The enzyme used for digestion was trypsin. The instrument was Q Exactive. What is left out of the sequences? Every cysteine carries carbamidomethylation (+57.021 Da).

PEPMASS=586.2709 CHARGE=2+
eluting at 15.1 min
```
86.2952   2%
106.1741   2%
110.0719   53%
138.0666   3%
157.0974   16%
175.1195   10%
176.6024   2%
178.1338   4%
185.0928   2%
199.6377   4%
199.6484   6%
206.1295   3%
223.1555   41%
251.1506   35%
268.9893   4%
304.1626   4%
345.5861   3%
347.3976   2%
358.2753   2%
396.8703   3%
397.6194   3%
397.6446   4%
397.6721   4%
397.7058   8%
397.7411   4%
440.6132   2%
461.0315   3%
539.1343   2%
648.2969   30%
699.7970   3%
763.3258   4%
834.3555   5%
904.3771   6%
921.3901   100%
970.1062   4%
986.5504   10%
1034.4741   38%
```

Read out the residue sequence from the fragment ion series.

Precursor m/z 586.2709 at 2+ works out to 1170.527 Da neutral mass.

The y series is read from the C-terminus and starts from water plus a proton (19.018):
y1 175.1195: +156.1017 = R
y2 304.1626: +129.0431 = E
y? 648.2969: +344.1343 = residues left unassigned
y? 763.3258: +115.0289 = D
y? 834.3555: +71.0297 = A
y? 921.3901: +87.0346 = S
y? 1034.4741: +113.0840 = L/I
Subtracting the last y ion from MH+: 137.06 = H

Sequence with mass gaps: HLSAD[gap 344.1343]ER. L stands for leucine or isoleucine, which have the same mass.

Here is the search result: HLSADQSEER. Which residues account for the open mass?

QSE weighs 344.133, for the gap of 344.1343.
Its calculated mass is 1170.527 Da, and the precursor gives 1170.527.

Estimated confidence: confident
Fragment ions: y1 (175.1195) | y2 (304.1626) | y5 (648.2969) | y6 (763.3258) | y7 (834.3555) | y8 (921.3901) | y9 (1034.4741) | b2 (251.1506) | y8-NH3 (904.3771) | a2 (223.1555) | imm. H (110.0719)